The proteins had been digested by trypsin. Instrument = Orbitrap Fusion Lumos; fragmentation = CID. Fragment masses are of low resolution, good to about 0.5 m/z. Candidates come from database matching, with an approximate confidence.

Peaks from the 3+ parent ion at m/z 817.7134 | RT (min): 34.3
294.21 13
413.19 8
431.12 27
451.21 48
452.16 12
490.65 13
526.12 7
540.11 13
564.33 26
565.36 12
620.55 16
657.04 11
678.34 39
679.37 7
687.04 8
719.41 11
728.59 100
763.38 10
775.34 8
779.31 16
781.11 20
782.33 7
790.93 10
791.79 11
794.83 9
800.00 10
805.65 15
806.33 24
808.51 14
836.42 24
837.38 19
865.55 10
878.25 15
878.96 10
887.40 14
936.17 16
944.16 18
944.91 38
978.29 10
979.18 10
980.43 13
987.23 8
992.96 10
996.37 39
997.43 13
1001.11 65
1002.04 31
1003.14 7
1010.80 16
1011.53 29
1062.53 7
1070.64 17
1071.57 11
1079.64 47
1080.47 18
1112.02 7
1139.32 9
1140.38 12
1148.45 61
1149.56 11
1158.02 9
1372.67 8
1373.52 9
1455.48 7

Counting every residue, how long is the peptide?
17 residues.

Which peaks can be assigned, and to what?
b2 294.21
b3-H2O 413.19
b3 431.12
y1 451.21
y1 isotope 452.16
b7^2+ 490.65
b8^2+ 540.11
y2 564.33
y2 isotope 565.36
b9^2+ 620.55
y3 678.34
y3 isotope 679.37
y9^2+ 687.04
b11-H2O^2+ 719.41
b11^2+ 728.59
y4 779.31
b12^2+ 808.51
y5 836.42
b14-H2O^2+ 878.25
b14^2+ 887.40
b15^2+ 944.16
b7 980.43
y6 996.37
y6 isotope 997.43
b16^2+ 1001.11
y14^2+ 1010.80
y15^2+ 1079.64
y16-H2O^2+ 1148.45
y16^2+ 1158.02
y9 1372.67
b11 1455.48

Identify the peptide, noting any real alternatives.
HRHPEC(+57.02)YVC(+57.02)TDC(+57.02)GTNLK(+304.21)
Assignment confidence: near certain, 99%
Other possibilities: none

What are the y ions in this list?
y1, y2, y3, y4, y5, y6, y9, y14, y15 and y16.